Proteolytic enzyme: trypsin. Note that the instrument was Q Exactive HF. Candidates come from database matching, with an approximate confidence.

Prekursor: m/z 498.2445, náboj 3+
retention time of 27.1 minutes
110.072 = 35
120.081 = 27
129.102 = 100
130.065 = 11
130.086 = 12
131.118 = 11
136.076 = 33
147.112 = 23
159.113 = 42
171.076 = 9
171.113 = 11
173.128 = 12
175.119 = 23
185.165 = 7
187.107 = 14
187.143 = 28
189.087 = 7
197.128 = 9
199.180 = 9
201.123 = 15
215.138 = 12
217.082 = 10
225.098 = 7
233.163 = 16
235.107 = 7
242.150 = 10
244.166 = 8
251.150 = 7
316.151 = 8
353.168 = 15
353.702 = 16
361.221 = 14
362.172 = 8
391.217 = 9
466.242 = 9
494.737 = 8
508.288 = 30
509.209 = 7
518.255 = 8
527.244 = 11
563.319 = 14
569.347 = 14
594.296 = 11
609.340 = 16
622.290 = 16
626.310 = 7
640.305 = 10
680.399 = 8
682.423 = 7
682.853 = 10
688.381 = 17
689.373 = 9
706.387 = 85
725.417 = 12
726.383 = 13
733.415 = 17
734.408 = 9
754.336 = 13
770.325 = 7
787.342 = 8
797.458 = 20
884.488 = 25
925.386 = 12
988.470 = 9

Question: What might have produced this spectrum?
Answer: IQHSSSM(ox)PTFSVR
Confidence: confident, 99%

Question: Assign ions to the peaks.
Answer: {"175.119": "y1", "361.221": "y3", "508.288": "y4", "609.340": "y5", "706.387": "y6", "353.702": "y6++", "242.150": "b2", "466.242": "b4", "640.305": "b6", "787.342": "b7", "688.381": "y6-H2O", "689.373": "y6-NH3", "622.290": "b6-H2O", "770.325": "b7-NH3", "110.072": "imm(H)", "120.081": "imm(F)"}

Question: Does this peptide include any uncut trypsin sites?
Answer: Missed sites: 0.

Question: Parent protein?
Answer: 60S ribosomal protein L18a (100117500, A0A7M7H862), residues 158 to 170.

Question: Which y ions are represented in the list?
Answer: y1, y3, y4, y5 and y6.